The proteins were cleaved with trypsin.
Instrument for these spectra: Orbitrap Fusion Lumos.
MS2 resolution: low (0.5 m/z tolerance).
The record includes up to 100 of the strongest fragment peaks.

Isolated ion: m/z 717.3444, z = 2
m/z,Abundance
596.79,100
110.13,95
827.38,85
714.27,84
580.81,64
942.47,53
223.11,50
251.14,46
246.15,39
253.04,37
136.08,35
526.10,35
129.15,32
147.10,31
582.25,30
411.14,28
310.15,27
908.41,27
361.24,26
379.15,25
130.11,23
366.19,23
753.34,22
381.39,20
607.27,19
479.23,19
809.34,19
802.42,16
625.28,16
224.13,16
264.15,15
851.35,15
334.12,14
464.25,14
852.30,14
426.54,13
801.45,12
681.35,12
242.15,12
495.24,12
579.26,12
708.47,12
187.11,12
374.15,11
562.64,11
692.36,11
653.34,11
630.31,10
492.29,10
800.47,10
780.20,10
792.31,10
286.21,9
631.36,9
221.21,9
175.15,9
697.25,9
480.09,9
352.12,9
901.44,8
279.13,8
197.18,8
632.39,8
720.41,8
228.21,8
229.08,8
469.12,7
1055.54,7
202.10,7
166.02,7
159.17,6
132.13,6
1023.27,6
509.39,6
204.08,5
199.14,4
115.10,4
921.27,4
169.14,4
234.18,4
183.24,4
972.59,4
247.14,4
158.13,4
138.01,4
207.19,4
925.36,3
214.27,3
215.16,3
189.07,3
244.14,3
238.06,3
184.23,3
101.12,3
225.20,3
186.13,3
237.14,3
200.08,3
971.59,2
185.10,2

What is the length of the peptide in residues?
Its length is 12 residues.

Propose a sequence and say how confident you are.
- SWHDVQVSNAYK - 0.99

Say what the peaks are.
110.13 imm H | 129.15 y1-18 | 136.08 imm Y | 147.10 y1 | 159.17 imm W | 246.15 a2 | 310.15 y2 | 411.14 b3 | 495.24 y4 | 526.10 b4 | 580.81 y10(2+) | 582.25 y5 | 607.27 b5-18 | 625.28 b5 | 681.35 y6 | 708.47 parent-18(2+) | 753.34 b6 | 792.31 y7-17 | 809.34 y7 | 908.41 y8